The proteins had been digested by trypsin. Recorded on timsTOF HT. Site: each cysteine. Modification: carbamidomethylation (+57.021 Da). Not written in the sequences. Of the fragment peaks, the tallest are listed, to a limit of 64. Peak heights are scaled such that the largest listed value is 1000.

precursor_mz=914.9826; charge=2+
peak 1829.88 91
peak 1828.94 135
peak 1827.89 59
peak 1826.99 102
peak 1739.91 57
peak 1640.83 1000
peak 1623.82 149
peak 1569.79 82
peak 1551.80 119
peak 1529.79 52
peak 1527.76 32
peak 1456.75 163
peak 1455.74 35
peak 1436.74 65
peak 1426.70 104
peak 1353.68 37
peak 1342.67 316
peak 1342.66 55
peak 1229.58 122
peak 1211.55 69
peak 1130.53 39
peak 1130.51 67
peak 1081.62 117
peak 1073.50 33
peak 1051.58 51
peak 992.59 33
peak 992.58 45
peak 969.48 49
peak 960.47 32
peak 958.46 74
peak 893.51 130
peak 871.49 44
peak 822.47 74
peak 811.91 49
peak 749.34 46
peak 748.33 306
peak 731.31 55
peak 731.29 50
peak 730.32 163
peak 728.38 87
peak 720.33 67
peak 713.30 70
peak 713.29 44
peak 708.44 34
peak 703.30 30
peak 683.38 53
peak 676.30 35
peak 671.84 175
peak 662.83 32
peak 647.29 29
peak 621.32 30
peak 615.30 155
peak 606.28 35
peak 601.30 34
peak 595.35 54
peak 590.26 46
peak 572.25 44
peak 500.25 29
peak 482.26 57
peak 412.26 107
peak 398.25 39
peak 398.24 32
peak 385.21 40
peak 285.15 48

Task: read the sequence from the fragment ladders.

The precursor ion (m/z 914.9826, charge 2+) has a neutral mass of 1827.951 Da.

b series, read from the N-terminus, starting from a proton (1.007):
b? 590.26: +589.25 = residues not identified by this step
b? 647.29: +57.03 = G
b? 748.33: +101.04 = T
b? 958.46: +210.13 = a gap that may be L/I + P (this step gives no order)
b? 1073.50: +115.04 = D
b? 1130.51: +57.01 = G
b? 1229.58: +99.07 = V
b? 1342.67: +113.09 = L/I
b? 1455.74: +113.07 = L/I
b? 1569.79: +114.05 = N
b? 1640.83: +71.04 = A
b? 1739.91: +99.08 = V
MH+ minus water minus the last b ion: 71.04 = A

Sequence with mass gaps: <589.25>GT<210.13>DGVLLNAVA. I and L are not distinguished.

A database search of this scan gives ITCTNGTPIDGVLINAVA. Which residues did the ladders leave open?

- ITC(cam)TN: calculated 589.253, observed 589.25
- PI: calculated 210.137, observed 210.13
Calculated mass 1827.940 Da; observed 1827.951 Da.

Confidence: confident, 99%
Assigned peaks:
385.21 IDGV internal
398.24 INAV internal
412.26 LINA internal
482.26 PIDGV internal
572.25 b5-H2O
590.26 b5
595.35 PIDGVL internal
647.29 b6
720.33 a7
730.32 b7-H2O
731.31 b7-NH3
748.33 b7
871.49 y9
958.46 b9
1073.50 b10
1081.62 y11
1130.51 b11
1211.55 b12-H2O
1229.58 b12
1342.67 b13
1455.74 b14
1551.80 b15-H2O
1569.79 b15
1623.82 b16-NH3
1640.83 b16
1739.91 b17
1828.94 precursor